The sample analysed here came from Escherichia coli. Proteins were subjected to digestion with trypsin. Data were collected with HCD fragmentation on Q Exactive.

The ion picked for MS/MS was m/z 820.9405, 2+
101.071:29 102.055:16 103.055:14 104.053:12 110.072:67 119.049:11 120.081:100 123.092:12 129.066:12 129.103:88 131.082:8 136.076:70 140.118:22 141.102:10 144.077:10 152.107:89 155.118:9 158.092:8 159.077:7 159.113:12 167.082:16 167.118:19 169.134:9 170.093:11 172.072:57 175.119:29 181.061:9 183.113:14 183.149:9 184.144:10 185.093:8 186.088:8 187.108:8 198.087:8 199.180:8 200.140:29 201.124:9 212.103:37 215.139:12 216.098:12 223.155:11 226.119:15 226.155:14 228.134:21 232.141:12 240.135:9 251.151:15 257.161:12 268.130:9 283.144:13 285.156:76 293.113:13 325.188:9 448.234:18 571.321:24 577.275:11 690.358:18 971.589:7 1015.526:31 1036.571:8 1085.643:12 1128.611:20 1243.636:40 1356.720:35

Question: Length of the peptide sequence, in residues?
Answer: Peptide length = 14 residues.

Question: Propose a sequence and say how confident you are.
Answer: {"NGIIDLK[Crotonyl]ELEAAMR": "very high"}

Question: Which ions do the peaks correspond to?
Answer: 285.16 = b3 | 172.07 = b2 | 1243.64 = y10 | 1356.72 = y11 | 1015.53 = y8 | 175.12 = y1 | 1128.61 = y9 | 448.23 = y4 | 690.36 = y6 | 102.06 = immonium E | 257.16 = a3 | 104.05 = immonium M | 577.28 = y5 | 144.08 = a2 | 268.13 = b3-17 | 158.09 = y1-17

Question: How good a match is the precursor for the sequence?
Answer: Using the theoretical m/z of 820.9374, one obtains an error of +3.7 ppm.